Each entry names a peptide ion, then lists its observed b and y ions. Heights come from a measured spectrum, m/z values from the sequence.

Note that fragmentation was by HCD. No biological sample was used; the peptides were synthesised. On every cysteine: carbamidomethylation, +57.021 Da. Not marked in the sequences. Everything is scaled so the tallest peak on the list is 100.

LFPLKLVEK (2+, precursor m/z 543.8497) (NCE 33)
147.113 9 y1
261.160 11 b2
276.155 3 y2
365.247 1 y6^2+
375.224 4 y3
413.773 100 y7^2+
487.308 15 y8^2+
488.308 9 y4
616.403 19 y5
729.487 13 y6
826.540 77 y7
973.608 2 y8

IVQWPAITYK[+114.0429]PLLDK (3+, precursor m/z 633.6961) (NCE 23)
147.113 2 y1
213.160 44 b2
262.140 3 y2
293.184 1 y5^2+
341.218 24 b3
375.224 2 y3
414.253 2 y6^2+
495.785 7 y7^2+
527.298 6 b4
546.308 15 y8^2+
585.361 23 y5
602.850 4 y9^2+
638.369 3 y10^2+
657.864 2 b10^2+
686.895 50 y11^2+
695.388 6 b6
762.932 1 b12^2+
779.935 83 y12^2+
808.472 7 b7
819.474 1 b13^2+
827.499 8 y6
843.964 100 y13^2+
893.499 19 y14^2+
909.519 2 b8
990.562 8 y7
1091.609 12 y8
1204.694 2 y9
1372.783 12 y11

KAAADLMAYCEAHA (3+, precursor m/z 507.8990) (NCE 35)
200.139 3 b2
227.114 77 y2
271.176 5 b3
294.116 7 y5^2+
298.151 33 y3
342.214 10 b4
375.647 12 y6^2+
427.194 21 y4
457.241 38 b5
570.325 100 b6
587.224 63 y5
701.365 38 b7
750.288 38 y6
772.402 20 b8
821.325 33 y7
935.466 1 b9
952.365 3 y8

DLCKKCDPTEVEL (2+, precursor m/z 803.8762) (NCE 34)
132.102 18 y1
229.118 100 b2
261.145 13 y2
360.213 7 y3
389.149 44 b3
403.188 2 b6^2+
460.702 24 b7^2+
509.228 2 b8^2+
517.244 4 b4
545.758 11 y9^2+
559.752 29 b9^2+
624.273 71 b10^2+
645.339 20 b5
673.808 27 b11^2+
687.356 16 y6
738.329 16 b12^2+
746.363 4 y12^2+
805.370 20 b6
920.396 80 b7
1017.449 2 b8
1090.509 9 y9
1118.497 22 b9
1218.604 2 y10
1247.539 20 b10
1346.608 7 b11
1378.634 2 y11

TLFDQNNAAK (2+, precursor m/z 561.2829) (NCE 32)
147.113 28 y1
215.139 51 b2
218.150 5 y2
289.187 4 y3
323.169 1 y6^2+
362.207 1 b3
403.230 7 y4
454.217 9 y8^2+
517.273 13 y5
645.331 22 y6
760.358 46 y7
907.427 100 y8
975.453 2 b9
1020.511 3 y9

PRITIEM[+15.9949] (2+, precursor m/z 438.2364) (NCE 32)
166.053 100 y1
234.650 4 b4^2+
254.161 21 b2
295.096 8 y2
355.713 1 b6^2+
367.245 4 b3
468.293 47 b4
581.377 51 b5
710.420 71 b6
778.413 2 y6

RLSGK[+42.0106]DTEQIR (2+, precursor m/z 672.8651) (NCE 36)
175.119 63 y1
270.192 7 b2
288.203 8 y2
350.193 2 b6^2+
357.224 4 b3
400.717 7 b7^2+
414.246 4 b4
416.262 26 y3
465.238 2 b8^2+
529.267 2 b9^2+
545.304 6 y4
584.352 17 b5
646.352 100 y5
699.378 93 b6
761.379 13 y6
800.426 15 b7
929.469 52 b8
931.484 4 y7
988.506 13 y8
1057.527 47 b9
1075.538 46 y9
1170.611 15 b10
1188.622 31 y10

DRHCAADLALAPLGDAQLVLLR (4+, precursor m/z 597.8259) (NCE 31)
175.119 15 y1
272.135 1 b2
288.203 10 y2
320.635 2 b5^2+
356.153 2 b6^2+
371.253 1 y6^2+
398.861 2 b11^3+
401.287 25 y3
409.194 1 b3
413.667 35 b7^2+
431.212 2 b12^3+
470.209 47 b8^2+
500.355 49 y4
505.727 100 b9^2+
562.269 53 b10^2+
569.225 1 b4
597.788 48 b11^2+
597.864 15 y11^2+
613.440 40 y5
633.382 2 y12^2+
646.314 5 b12^2+
702.856 3 b13^2+
731.367 2 b14^2+
741.498 21 y6
788.880 8 b15^2+
824.399 4 b16^2+
826.326 8 b7
910.536 1 y18^2+
927.562 6 y8
939.410 4 b8
984.584 30 y9
1010.447 16 b9
1097.668 7 y10
1123.531 7 b10
1194.568 18 b11

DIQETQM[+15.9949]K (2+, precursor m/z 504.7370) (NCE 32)
147.113 100 y1
229.118 48 b2
294.148 34 y2
523.254 41 y4
652.297 53 y5
780.356 65 y6
862.361 25 b7

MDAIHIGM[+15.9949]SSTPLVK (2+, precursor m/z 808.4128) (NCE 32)
147.113 36 y1
246.181 40 y2
247.075 26 b2
318.112 72 b3
359.265 4 y3
431.196 9 b4
456.318 75 y4
557.366 7 y5
568.255 100 b5
580.757 3 b11^2+
593.318 70 y11^2+
644.398 6 y6
649.860 4 y12^2+
681.339 52 b6
685.379 20 y13^2+
731.430 9 y7
735.360 3 b14^2+
738.360 13 b7
742.893 5 y14^2+
878.465 7 y8
885.396 11 b8
935.487 70 y9
972.428 6 b9
1048.571 39 y10
1059.460 3 b10
1160.507 23 b11
1185.630 28 y11
1370.644 19 b13
1469.713 9 b14

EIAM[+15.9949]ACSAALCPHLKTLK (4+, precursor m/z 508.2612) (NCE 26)
147.113 6 y1
243.134 3 b2
260.197 2 y2
314.171 2 b3
361.245 3 y3
370.245 4 y6^2+
370.555 5 y9^3+
394.234 5 y10^3+
418.771 10 y7^2+
461.206 6 b4
489.340 3 y4
498.787 29 y8^2+
500.267 6 y13^3+
532.244 9 b5
555.329 45 y9^2+
572.958 4 y15^3+
590.847 100 y10^2+
596.637 7 y16^3+
602.424 3 y5
626.366 49 y11^2+
669.882 65 y12^2+
692.274 1 b6
739.482 3 y6
749.897 9 y13^2+
779.306 3 b7
785.416 9 y14^2+
836.535 27 y7
996.566 7 y8